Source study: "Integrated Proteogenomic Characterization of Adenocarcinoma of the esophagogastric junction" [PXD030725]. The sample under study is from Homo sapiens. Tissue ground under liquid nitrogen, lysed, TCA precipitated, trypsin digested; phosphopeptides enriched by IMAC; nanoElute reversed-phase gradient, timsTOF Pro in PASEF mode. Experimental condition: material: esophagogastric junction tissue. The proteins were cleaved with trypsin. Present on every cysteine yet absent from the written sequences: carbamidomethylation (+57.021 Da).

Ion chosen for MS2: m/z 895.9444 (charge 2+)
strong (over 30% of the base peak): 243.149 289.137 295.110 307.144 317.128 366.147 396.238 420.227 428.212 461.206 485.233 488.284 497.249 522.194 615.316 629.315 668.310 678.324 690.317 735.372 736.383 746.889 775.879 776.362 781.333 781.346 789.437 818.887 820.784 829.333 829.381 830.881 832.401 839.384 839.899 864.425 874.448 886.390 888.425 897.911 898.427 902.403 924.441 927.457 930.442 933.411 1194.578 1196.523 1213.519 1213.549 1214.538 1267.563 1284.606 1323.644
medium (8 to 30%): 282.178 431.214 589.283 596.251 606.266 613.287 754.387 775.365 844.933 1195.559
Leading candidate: IQLDQHEGSYLSICK
ID confidence: fair
Competing matches: none in contention
Identified fragments: 307.144 [y2]; 420.227 [y3]; 735.372 [b6]; 775.365 [y13++]; 830.881 [y14-NH3++]; 839.384 [y14++]; 864.425 [b7]; 927.457 [y8]; 1284.606 [b11]